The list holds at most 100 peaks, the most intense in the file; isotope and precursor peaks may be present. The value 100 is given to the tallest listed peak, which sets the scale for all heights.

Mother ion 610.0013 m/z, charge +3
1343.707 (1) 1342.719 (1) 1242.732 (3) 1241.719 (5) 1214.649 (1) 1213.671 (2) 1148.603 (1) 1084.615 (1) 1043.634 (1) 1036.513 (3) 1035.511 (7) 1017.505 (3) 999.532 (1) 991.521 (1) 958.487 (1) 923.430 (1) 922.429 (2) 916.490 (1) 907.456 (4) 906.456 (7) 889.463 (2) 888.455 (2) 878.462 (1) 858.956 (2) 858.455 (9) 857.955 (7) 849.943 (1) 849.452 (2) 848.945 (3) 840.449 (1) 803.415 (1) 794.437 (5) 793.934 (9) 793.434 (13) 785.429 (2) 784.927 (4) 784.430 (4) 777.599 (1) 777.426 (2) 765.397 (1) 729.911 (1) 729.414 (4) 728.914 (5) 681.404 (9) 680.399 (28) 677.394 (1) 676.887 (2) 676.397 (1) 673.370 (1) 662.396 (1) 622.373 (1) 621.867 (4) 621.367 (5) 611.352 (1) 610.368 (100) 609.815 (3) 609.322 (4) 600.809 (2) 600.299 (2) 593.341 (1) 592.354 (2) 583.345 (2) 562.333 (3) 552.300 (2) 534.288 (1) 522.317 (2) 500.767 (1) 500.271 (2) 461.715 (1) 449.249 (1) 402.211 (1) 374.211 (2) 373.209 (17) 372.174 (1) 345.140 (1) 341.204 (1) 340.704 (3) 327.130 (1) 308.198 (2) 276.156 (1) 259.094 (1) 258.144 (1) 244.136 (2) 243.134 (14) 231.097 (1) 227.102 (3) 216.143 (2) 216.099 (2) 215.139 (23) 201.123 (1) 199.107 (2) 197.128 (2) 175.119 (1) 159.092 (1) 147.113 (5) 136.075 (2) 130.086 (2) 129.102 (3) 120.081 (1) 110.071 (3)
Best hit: LEESQPTHLIPPLPEK (99%)
Modifications: none
Elemental formula: C83H134N20O26
Theoretical neutral mass: 1826.9778 Da
Error: +2.3 ppm
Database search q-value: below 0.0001
Measured neutral mass: 1826.982 Da
Order taken from the database: S4-Q5, P6-T7, P12-L13
Explained peaks:
- immonium H, 110.071
- y1-H2O+, 129.102
- y1-NH3+, 130.086
- y1+, 147.113
- internal-PT, 199.107
- a2+, 215.139
- internal-SQ, 216.099
- a2+ 13C, 216.143
- internal-PE, 227.102
- internal-EE-CO, 231.097
- b2+, 243.134
- b2+ 13C, 244.136
- y2-H2O+, 258.144
- internal-EE, 259.094
- y2+, 276.156
- internal-IPP, 308.198
- internal-ESQ-H2O, 327.130
- y6++, 340.704
- y6++ 13C, 341.204
- internal-ESQ, 345.140
- b3+, 372.174
- y3+, 373.209
- y3+ 13C, 374.211
- internal-PTHL, 449.249
- b8++, 461.715
- y9++, 522.317
- internal-PTHLI, 562.333
- y5+, 583.345
- y11++, 621.367
- y11++ 13C, 621.867
- y11++ 13C2, 622.373
- y6-H2O+, 662.396
- y12-H2O++, 676.397
- y12-NH3++, 676.887
- y12-NH3++ 13C, 677.394
- y6+, 680.399
- y6+ 13C, 681.404
- y13++, 728.914
- y13++ 13C, 729.414
- y13++ 13C2, 729.911
- y14-H2O++, 784.430
- y14-NH3++, 784.927
- y14-NH3++ 13C, 785.429
- y14++, 793.434
- y14++ 13C, 793.934
- y14++ 13C2, 794.437
- y15-H2O++, 848.945
- y15-H2O++ 13C, 849.452
- y15++, 857.955
- y15++ 13C, 858.455
- y15++ 13C2, 858.956
- b8+, 922.429
- b8+ 13C, 923.430
- b9-H2O+, 1017.505
- b9+, 1035.511
- b9+ 13C, 1036.513
- y9+, 1043.634
- b10+, 1148.603
- y11+, 1241.719
- y11+ 13C, 1242.732

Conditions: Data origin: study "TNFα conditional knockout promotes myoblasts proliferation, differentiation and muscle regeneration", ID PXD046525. Species sampled: Mus musculus. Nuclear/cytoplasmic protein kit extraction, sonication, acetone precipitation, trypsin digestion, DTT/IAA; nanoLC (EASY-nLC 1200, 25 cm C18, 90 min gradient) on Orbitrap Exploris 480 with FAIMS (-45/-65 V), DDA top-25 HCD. Sample details: material: primary myoblasts; genotype: floxed control (Tnf flox); time: 2 days differentiation; extract: cytoplasmic protein fraction. The protease here was trypsin. Note that the data were acquired on Orbitrap Exploris 480 with HCD fragmentation.